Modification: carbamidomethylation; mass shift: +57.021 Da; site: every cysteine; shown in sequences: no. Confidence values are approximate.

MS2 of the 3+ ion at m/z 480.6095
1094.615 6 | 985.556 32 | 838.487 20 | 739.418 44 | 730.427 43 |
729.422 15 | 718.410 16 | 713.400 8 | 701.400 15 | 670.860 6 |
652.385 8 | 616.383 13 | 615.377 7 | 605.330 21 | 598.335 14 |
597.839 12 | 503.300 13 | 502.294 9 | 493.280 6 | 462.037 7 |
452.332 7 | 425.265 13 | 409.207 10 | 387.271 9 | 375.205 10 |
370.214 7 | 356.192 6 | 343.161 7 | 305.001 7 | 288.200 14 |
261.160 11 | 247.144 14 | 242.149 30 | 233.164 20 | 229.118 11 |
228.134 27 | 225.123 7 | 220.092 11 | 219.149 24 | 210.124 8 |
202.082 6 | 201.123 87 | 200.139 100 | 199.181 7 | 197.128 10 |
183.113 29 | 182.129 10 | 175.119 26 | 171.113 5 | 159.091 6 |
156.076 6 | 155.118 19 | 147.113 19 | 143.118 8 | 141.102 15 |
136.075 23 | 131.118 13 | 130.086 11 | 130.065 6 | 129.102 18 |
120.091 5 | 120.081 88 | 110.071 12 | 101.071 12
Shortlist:
* NIQVFVSNIHIR	99%
PTMs: none | Molecular formula: C65H106N20O17 | Calculated monoisotopic mass: 1438.8045 Da | Precursor error: +1.5 ppm | Bond coverage: 9 of 11 | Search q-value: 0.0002 | Observed mass: 1438.807 Da
Peak assignments: 175.12 is y(1) +R; 288.20 is y(2) +I; 425.27 is y(3) +H; 652.39 is y(5) +NI; 739.42 is y(6) +S; 370.21 is y(6)(2+); 838.49 is y(7) +V; 985.56 is y(8) +F; 493.28 is y(8)(2+); 228.13 is b(2) +NI; 356.19 is b(3) +Q; 701.40 is b(6) +VFV; 261.16 is y(4)-17(2+); 597.84 is y(10)-18(2+); 598.34 is y(10)-17(2+); 210.12 is b(2)-18; 200.14 is a(2); 202.08 is int SN; 219.15 is int VF-28; 242.15 is int IQ; 247.14 is int VF; 101.07 is immonium Q; 110.07 is immonium H; 120.08 is immonium F

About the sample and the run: The proteins had been digested by trypsin. Which instrument and fragmentation? Q Exactive HF-X and HCD.